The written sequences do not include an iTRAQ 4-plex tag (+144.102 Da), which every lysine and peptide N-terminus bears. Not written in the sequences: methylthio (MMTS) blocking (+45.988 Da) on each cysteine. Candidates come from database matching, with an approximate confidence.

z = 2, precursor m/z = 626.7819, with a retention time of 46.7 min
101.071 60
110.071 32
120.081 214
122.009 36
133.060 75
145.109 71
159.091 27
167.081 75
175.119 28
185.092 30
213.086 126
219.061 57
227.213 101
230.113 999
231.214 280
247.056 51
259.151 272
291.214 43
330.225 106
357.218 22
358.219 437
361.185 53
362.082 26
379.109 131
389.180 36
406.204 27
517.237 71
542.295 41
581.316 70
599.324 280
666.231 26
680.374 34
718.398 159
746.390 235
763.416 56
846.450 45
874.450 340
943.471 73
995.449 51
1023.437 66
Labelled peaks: 230.113 -> y2; 358.219 -> b2; 874.450 -> b7; 599.324 -> b5; 259.151 -> b1; 746.390 -> b6; 120.081 -> F immonium; 718.398 -> a6; 379.109 -> y3; 213.086 -> y2-NH3; 330.225 -> a2; 167.081 -> int PS-H2O; 133.060 -> y1; 517.237 -> int PSGFQ; 145.109 -> whole tag; 581.316 -> b5-H2O; 1023.437 -> b8; 101.071 -> Q immonium; 219.061 -> int CP-CO; 995.449 -> a8; 247.056 -> int CP; 846.450 -> a7; 389.180 -> int PSGF; 185.092 -> int PS; 666.231 -> int PSGFQC; 362.082 -> y3-NH3
Plausible peptides:
1. NVPSGFQCPN, 99%
Modified residues: only the fixed ones
Chemical formula: C50[13C]3H81N14[15N]O16S2
Monoisotopic mass: 1251.5498 Da
Error: -0.5 ppm
Source protein: Bifunctional inhibitor/plant lipid transfer protein/seed storage helical domain-containing protein (A0A3B6DI89)
Organism: Triticum aestivum

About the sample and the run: Species in the dataset: Triticum aestivum and Triticum turgidum subsp. durum. Amylase/trypsin inhibitors (ATIs) were silenced in common wheat (Bobwhite, by RNAi) and durum wheat (Svevo, by CRISPR-Cas9 editing), and controls and silenced lines were compared by several LC-MS/MS quantitation approaches. In this iTRAQ dataset each durum or common wheat repetition combined the control cultivar (two channels) and one silenced line (two channels) in a 4-plex, fractionated into 12 high-pH fractions. Sample details: material: wholemeal flour (grain); extract: total extractable protein (50% 1-propanol, Tris-HCl, DTT), tryptic peptides; itraq mix: control cultivar (114, 116) and ATI-silenced line (115, 117). Cleavage enzyme: trypsin. The instrument used was Q Exactive HF.